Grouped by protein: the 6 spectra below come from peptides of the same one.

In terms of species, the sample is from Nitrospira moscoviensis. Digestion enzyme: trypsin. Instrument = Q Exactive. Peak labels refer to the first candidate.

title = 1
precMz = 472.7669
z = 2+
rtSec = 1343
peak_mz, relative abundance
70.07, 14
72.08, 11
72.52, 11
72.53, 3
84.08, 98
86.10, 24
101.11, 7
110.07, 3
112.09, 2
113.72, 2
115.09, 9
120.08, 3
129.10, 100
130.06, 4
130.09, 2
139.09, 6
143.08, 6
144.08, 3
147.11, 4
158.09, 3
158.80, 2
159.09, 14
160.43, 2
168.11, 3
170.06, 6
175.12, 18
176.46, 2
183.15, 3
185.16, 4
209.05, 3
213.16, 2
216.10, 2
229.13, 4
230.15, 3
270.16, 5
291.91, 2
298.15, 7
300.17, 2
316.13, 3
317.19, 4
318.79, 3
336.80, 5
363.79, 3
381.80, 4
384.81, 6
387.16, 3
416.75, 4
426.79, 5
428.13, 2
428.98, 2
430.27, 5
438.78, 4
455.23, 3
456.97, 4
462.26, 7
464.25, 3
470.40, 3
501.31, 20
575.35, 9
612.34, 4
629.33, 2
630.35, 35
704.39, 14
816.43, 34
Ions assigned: 175.12 [y1], 317.19 [y3], 430.27 [y4], 501.31 [y5], 630.35 [y6], 816.43 [y7], 158.09 [y1-NH3], 229.13 [y2-NH3], 300.17 [y3-NH3], 612.34 [y6-H2O], 298.15 [b2-NH3], 101.11 [a1], 464.25 [p-NH3 2+], 387.16 [int. WEA], 84.08 [imm K-NH3], 86.10 [imm L/I], 112.09 [imm R-NH3], 159.09 [imm W]
Sequences that fit:
  KWEALAAR | secure

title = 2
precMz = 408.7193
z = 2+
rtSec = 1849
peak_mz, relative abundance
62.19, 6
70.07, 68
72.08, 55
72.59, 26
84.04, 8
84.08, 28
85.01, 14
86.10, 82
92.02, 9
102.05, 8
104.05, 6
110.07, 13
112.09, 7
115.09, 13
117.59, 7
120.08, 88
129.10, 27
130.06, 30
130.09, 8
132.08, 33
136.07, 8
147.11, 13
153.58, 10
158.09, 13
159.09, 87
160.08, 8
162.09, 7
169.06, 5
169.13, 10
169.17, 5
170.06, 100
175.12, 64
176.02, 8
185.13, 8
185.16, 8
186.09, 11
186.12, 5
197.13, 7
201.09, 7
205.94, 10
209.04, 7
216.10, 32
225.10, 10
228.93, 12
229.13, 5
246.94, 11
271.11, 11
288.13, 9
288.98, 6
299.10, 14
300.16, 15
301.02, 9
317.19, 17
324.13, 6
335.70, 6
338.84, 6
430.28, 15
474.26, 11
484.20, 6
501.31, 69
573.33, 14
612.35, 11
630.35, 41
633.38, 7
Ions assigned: 175.12 [y1], 317.19 [y3], 430.28 [y4], 501.31 [y5], 630.35 [y6], 158.09 [y1-NH3], 229.13 [y2-NH3], 300.16 [y3-NH3], 288.13 [a2], 84.04 [imm E-H2O], 86.10 [imm L/I], 102.05 [imm E], 112.09 [imm R-NH3], 159.09 [imm W]
Sequences that fit:
  WEALAAR | secure

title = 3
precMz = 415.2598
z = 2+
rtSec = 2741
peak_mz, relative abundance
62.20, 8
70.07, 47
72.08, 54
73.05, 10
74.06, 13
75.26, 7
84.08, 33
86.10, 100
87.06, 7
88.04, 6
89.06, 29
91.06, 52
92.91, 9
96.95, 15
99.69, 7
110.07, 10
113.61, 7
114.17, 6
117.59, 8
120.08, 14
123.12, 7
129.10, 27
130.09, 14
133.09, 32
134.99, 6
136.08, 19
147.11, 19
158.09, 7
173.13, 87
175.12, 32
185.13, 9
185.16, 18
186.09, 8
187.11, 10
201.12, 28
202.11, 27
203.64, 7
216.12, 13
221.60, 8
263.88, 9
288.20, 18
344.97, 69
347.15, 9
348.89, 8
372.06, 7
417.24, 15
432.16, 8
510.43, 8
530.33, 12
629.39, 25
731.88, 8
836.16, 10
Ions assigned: 175.12 [y1], 288.20 [y2], 417.24 [y3], 530.33 [y4], 629.39 [y5], 201.12 [b2], 158.09 [y1-NH3], 173.13 [a2], 72.08 [imm V], 86.10 [imm L/I]
Sequences that fit:
  SLVLEIR | secure

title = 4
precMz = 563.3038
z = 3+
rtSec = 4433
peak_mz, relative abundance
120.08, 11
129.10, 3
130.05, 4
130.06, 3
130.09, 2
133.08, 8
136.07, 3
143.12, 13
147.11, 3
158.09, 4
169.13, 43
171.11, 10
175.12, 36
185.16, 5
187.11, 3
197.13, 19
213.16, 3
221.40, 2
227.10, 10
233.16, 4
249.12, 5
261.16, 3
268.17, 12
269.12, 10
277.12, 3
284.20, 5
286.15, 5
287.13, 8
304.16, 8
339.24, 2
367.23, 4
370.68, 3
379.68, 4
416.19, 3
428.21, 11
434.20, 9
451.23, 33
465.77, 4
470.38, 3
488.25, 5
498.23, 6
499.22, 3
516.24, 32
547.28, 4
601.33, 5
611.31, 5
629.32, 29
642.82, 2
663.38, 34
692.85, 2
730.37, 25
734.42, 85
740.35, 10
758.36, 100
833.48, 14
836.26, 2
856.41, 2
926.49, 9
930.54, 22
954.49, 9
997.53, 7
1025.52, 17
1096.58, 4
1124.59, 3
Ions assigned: 175.12 [y1], 304.16 [y2], 451.23 [y3], 663.38 [y5], 734.42 [y6], 833.48 [y7], 930.54 [y8], 465.77 [y8 2+], 286.15 [b2], 516.24 [b4], 629.32 [b5], 758.36 [b6], 379.68 [b6 2+], 428.21 [b7 2+], 954.49 [b8], 1025.52 [b9], 1124.59 [b10], 158.09 [y1-NH3], 287.13 [y2-NH3], 434.20 [y3-NH3], 547.28 [y4-NH3], 269.12 [b2-NH3], 498.23 [b4-H2O], 611.31 [b5-H2O], 740.35 [b6-H2O], 370.68 [b6-H2O 2+], 488.25 [a4], 730.37 [a6], 926.49 [a8], 997.53 [a9], 143.12 [int. VA-CO], 169.13 [int. PV-CO], 171.11 [int. VA], 185.16 [int. VL-CO], 197.13 [int. PV], 213.16 [int. VL], 227.10 [int. EP], 233.16 [int. LF-CO], 249.12 [int. FE-CO], 261.16 [int. LF], 268.17 [int. PVA], 277.12 [int. FE], 284.20 [int. AVL], 367.23 [int. PVAV], 120.08 [imm F]
Sequences that fit:
  ERTELEPVAVLFER | secure

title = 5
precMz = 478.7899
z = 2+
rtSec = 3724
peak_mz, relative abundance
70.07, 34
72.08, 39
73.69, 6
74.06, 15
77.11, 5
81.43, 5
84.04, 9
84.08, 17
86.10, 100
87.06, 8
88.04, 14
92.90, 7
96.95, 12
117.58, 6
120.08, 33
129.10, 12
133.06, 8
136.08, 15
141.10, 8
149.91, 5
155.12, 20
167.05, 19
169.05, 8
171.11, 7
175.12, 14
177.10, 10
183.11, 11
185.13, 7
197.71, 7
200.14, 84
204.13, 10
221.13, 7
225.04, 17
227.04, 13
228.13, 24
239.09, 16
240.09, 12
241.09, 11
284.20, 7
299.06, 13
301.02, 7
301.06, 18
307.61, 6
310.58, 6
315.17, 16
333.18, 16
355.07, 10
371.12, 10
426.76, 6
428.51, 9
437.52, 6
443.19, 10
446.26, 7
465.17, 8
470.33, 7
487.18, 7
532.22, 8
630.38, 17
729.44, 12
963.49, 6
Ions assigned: 204.13 [y2], 333.18 [y3], 446.26 [y4], 630.38 [y6], 729.44 [y7], 228.13 [b2], 129.10 [y1-H2O], 315.17 [y3-H2O], 87.06 [a1], 200.14 [a2], 284.20 [int. IVA], 72.08 [imm V], 84.04 [imm E-H2O], 84.08 [imm K-NH3], 86.10 [imm L/I]
Sequences that fit:
  NIVALIEGK | secure

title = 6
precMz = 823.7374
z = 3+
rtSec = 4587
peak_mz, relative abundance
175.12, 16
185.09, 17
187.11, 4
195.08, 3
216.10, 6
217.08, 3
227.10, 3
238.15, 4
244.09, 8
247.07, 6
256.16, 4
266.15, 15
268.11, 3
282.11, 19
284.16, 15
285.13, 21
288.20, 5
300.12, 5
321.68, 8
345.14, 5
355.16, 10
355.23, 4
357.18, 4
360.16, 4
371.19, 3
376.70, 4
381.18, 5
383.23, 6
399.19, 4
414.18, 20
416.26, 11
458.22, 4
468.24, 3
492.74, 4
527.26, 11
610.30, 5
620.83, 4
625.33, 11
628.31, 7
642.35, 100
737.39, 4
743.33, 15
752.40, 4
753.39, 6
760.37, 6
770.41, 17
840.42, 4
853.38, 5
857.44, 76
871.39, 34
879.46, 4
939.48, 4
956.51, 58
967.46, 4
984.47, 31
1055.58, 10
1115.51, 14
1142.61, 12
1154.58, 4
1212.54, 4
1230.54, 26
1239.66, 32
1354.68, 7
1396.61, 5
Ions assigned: 175.12 [y1], 288.20 [y2], 416.26 [y3], 642.35 [y5], 321.68 [y5 2+], 770.41 [y6], 857.44 [y7], 956.51 [y8], 1055.58 [y9], 1142.61 [y10], 1239.66 [y11], 1354.68 [y12], 285.13 [b2], 414.18 [b3], 527.26 [b4], 628.31 [b5], 743.33 [b6], 871.39 [b7], 984.47 [b8], 492.74 [b8 2+], 1115.51 [b9], 1230.54 [b10], 625.33 [y5-NH3], 752.40 [y6-H2O], 753.39 [y6-NH3], 376.70 [y6-H2O 2+], 840.42 [y7-NH3], 939.48 [y8-NH3], 610.30 [b5-H2O], 853.38 [b7-H2O], 1212.54 [b10-H2O], 1396.61 [b12-H2O], 185.09 [int. PS], 187.11 [int. SV], 216.10 [int. SQ], 217.08 [int. TD], 227.10 [int. PE], 244.09 [int. DQ], 247.07 [int. MD], 266.15 [int. PSV-H2O], 282.11 [int. DPS-H2O], 284.16 [int. PSV], 300.12 [int. DPS], 345.14 [int. TDQ], 355.16 [int. QPE], 357.18 [int. DQL], 360.16 [int. LMD], 371.19 [int. EQL], 383.23 [int. PSVV], 399.19 [int. DPSV], 458.22 [int. LTDQ], 468.24 [int. PEQL]
Sequences that fit:
  FHELTDQLMDPSVVSQPEQLR | secure

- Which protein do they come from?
  Peptide chain release factor 1 (prfA, A0A0K2G8F6).

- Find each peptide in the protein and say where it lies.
  KWEALAAR (8-15), WEALAAR (9-15), FHELTDQLMDPSVVSQPEQLR (16-36), ERTELEPVAVLFER (41-54), SLVLEIR (114-120), NIVALIEGK (165-173).

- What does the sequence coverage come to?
  Of 359 residues, they cover 59 (16%).